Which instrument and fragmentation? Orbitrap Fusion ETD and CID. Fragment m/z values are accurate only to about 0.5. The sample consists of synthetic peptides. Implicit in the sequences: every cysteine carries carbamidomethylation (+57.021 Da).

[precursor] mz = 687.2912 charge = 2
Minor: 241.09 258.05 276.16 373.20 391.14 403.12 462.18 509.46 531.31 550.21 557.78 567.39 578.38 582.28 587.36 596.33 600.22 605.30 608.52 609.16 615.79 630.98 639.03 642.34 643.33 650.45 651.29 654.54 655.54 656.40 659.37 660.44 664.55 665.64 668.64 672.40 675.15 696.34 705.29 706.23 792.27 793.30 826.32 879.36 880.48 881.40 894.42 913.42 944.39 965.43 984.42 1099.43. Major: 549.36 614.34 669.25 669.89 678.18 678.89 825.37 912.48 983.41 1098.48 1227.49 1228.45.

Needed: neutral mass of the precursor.
The m/z less the proton mass (1.00728), all multiplied by 2, is 1372.568 Da.

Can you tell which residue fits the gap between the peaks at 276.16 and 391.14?
The residue mass of aspartate (D) is 115.03, which matches the gap of 114.98.

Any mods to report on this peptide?
No, none to report.

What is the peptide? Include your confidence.
LSTQHEESADEQ
Conf.: fairly high, 90%

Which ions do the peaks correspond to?
y2-H2O 258.05, y2 276.16, y3-H2O 373.20, y3 391.14, y4 462.18, y5 or b5-H2O 549.36, b5 567.39, y10-H2O²⁺ 578.38, y10²⁺ 587.36, b11²⁺ 614.34, y11²⁺ 630.98, b6 696.34, b7 825.37, b7 M+1 826.32, b8-H2O 894.42, b8 912.48, b8 M+1 913.42, y8 944.39, b9-H2O 965.43, b9 983.41, b9 M+1 984.42, b10 1098.48, b10 M+1 1099.43, b11 1227.49, b11 M+1 1228.45

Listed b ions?
b5, b6, b7, b8, b9, b10 and b11.

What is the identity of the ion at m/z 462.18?
At m/z 462.18 the ion is y4, which denotes the last 4 residues (ADEQ), charge 1+.

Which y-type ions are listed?
y2, y3, y4, y8, y10 and y11.